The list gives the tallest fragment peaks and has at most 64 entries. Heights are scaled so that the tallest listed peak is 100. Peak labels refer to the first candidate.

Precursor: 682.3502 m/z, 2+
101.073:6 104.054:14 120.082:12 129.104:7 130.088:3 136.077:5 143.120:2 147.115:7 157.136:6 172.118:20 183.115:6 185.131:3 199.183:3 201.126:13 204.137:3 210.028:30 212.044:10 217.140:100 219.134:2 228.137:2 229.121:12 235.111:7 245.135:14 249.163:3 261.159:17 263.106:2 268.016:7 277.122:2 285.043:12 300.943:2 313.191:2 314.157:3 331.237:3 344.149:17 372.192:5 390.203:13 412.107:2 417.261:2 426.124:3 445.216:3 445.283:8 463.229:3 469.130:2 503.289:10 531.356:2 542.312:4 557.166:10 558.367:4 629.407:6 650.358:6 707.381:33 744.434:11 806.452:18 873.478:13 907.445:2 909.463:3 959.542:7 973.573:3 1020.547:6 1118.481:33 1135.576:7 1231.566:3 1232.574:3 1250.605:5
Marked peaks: 147.115 = y1, 331.237 = y3, 445.283 = y4, 558.367 = y5, 629.407 = y6, 744.434 = y7, 873.478 = y8, 1020.547 = y9, 1135.576 = y10, 1250.605 = y11, 229.121 = b2, 344.149 = b3, 129.104 = y1-H2O, 130.088 = y1-NH3, 201.126 = a2, 120.082 = F immonium
Plausible peptides:
- LDDFEDAINLAK - confident
Modifications: none
Calculated monoisotopic mass: 1362.6667 Da
Error: +14.0 ppm
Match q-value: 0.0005

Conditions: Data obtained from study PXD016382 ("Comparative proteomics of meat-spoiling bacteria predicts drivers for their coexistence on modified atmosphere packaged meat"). The sample: material: bacterial cells; medium: meat simulation medium; time: exponential growth phase. Proteins were digested with trypsin. Acquired on Q Exactive HF-X with HCD.